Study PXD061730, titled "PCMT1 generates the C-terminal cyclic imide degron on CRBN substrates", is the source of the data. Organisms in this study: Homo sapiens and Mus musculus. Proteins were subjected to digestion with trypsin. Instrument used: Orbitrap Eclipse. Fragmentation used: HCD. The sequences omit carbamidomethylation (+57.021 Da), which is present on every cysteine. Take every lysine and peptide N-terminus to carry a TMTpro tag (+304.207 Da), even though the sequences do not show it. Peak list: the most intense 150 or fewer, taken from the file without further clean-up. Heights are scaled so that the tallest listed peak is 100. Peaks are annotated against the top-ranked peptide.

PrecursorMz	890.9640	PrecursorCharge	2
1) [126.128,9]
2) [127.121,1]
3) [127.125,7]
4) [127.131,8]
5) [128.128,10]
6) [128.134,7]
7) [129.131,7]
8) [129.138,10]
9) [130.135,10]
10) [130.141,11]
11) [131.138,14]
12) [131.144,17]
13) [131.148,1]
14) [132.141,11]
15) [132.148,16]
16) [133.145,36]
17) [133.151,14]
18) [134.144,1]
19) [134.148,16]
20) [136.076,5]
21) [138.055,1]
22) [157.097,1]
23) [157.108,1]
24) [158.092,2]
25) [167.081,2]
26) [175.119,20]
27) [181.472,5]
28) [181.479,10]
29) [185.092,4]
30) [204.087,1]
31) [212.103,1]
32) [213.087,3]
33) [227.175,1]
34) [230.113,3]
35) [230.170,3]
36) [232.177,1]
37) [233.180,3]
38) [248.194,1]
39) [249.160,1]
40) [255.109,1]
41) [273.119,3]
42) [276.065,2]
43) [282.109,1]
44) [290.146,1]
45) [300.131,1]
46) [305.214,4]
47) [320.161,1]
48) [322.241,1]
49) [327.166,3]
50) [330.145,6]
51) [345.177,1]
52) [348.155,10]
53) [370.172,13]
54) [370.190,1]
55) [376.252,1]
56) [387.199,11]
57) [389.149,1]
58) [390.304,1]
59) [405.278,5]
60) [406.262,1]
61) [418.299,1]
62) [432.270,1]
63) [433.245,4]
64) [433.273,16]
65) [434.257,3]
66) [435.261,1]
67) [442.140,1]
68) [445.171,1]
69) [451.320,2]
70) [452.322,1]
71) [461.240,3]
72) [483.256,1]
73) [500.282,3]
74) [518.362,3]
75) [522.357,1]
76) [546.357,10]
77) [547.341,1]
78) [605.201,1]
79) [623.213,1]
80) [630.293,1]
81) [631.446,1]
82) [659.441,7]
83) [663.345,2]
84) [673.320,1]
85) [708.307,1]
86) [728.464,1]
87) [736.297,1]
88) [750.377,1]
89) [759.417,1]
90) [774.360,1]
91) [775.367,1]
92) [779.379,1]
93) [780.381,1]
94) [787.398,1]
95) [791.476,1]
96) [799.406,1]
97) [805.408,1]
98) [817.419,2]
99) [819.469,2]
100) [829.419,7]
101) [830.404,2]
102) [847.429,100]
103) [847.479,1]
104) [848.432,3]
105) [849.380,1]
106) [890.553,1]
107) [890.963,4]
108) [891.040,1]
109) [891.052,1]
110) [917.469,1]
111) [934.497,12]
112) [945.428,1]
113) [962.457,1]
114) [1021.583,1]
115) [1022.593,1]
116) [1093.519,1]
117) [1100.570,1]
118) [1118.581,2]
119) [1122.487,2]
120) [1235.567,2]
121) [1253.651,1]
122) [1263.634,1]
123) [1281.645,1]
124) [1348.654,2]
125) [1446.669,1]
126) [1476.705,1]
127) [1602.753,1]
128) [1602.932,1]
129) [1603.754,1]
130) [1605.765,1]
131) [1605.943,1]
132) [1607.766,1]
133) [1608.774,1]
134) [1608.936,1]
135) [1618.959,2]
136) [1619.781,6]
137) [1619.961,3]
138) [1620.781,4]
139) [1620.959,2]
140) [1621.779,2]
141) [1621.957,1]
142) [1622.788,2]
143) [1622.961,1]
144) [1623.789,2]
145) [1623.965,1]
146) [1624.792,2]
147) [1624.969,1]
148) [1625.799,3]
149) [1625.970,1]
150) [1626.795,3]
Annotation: 126.13 reporter, 127.12 reporter, 127.13 reporter, 127.13 reporter, 128.13 reporter, 128.13 reporter, 129.13 reporter, 129.14 reporter, 130.14 reporter, 130.14 reporter, 131.14 reporter, 131.14 reporter, 131.15 reporter, 132.14 reporter, 132.15 reporter, 133.15 reporter, 133.15 reporter, 134.14 reporter, 134.15 reporter, 136.08 imm(Y), 157.10 int PS-CO, 157.11 y1-H2O, 158.09 y1-NH3, 167.08 int PS-H2O, 175.12 y1, 185.09 int PS, 213.09 int DP, 227.18 int LI, 273.12 y2-NH3, 276.07 int CD, 290.15 y2, 305.21 intact tag, 330.15 int PSY-H2O, 348.16 int PSY, 370.17 y3-NH3, 387.20 y3, 389.15 int ICD, 405.28 a1, 433.27 b1, 461.24 int PSYI, 483.26 y4-NH3, 500.28 y4, 518.36 a2, 546.36 b2, 631.45 a3, 659.44 b3, 663.35 y5, 673.32 int PSYIPD, 750.38 y6, 791.48 a4, 819.47 b4, 829.42 y7-H2O, 830.40 y7-NH3, 847.43 y7, 848.43 y7 isotope, 890.96 precursor++, 917.47 b5-NH3, 934.50 b5, 945.43 y8-NH3, 962.46 y8, 1100.57 b7-H2O, 1118.58 b7, 1122.49 y9, 1235.57 y10, 1253.65 a8, 1263.63 b8-H2O, 1281.65 b8, 1348.65 y11
Ranking:
  QLICDPSYIPDR 99%
Calculated mass: 1779.9150 Da | Mass error: -0.9 ppm | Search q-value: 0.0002 | Stretches of unproven order: none